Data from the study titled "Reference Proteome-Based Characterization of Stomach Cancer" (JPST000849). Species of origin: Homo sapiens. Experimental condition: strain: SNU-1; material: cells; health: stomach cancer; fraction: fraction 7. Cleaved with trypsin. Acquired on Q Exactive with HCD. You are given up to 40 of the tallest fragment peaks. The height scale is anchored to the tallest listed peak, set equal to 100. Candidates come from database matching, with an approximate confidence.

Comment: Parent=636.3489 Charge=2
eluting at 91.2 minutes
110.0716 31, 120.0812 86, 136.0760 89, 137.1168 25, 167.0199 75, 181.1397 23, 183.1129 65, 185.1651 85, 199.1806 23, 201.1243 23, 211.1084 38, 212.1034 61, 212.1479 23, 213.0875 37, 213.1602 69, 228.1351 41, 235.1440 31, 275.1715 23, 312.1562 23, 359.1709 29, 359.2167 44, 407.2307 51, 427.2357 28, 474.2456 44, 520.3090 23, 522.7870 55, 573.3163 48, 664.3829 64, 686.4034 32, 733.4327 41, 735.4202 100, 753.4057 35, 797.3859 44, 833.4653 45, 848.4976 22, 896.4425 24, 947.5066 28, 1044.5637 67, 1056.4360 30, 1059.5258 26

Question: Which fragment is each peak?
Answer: 120.08 Imm-F | 1044.56 y9 | 522.79 y9++ | 573.32 y5 | 833.47 y7 | 359.22 y3 | 474.25 y4 | 228.14 b2 | 211.11 b2-NH3 | 686.40 y6 | 359.17 int PNF | 947.51 y8 | 137.12 y1-H2O | 896.44 b8-NH3 | 212.15 y2

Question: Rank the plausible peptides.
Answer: LNPNFLVDFGK(+8) - confident

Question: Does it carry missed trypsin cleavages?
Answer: It has none.

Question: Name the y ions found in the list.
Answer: y2, y3, y4, y5, y6, y7, y8 and y9.

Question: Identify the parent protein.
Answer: Methanethiol oxidase (SELENBP1, Q13228), residues 438 to 448.

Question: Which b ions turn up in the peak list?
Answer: b2.